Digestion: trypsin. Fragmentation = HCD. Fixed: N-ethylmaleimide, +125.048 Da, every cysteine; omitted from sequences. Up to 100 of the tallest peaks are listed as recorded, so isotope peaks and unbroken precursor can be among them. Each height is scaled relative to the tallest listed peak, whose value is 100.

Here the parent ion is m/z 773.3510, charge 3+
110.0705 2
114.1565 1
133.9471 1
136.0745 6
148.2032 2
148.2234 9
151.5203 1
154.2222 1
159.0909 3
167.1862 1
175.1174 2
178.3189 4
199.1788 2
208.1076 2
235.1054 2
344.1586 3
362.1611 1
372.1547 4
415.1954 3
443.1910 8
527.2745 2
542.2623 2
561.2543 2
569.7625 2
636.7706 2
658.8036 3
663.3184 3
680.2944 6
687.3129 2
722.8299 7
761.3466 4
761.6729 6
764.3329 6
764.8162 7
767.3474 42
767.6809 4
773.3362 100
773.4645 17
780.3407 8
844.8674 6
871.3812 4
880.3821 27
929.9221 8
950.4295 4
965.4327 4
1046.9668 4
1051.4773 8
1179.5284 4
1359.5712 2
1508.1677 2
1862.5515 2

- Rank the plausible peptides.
  QPYAVAEN[+0.9840]AGHQTSAESWGTGR - very strong

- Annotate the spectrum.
  precursor-H2O+++ = 767.3474, y17++ = 880.3821, b4-NH3 = 443.1910, y10 = 1051.4773, y18++ = 929.9221, y15++ = 780.3407, y14++ = 722.8299, y16++ = 844.8674, imm. Y = 136.0745, precursor-H2O+++ M+1 = 767.6809, y11 = 1179.5284, y9 = 950.4295, y17-H2O++ = 871.3812, y19++ = 965.4327, y20++ = 1046.9668, b3-NH3 = 372.1547, y6 = 663.3184, imm. W = 159.0909, y12++ = 658.8036, b11-H2O++ = 561.2543, y13++ = 687.3129, b5-NH3 = 542.2623, imm. H = 110.0705, int YA = 235.1054, y1 = 175.1174, b2-H2O = 208.1076

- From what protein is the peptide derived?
  RHTO0S09e01420g1_1 (RHTO0S_09e01420g, A0A061B336, Rhodotorula toruloides), residues 48 to 69 (other genes whose proteins hold it: 1).

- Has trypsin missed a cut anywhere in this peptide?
  No missed cleavages.

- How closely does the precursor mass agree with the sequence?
  Error in ppm: -2.1 (calculated m/z 773.3526).

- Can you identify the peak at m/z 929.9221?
  m/z 929.9221: y18++, the last 18 residues (VAENAGHQTSAESWGTGR), charge 2+.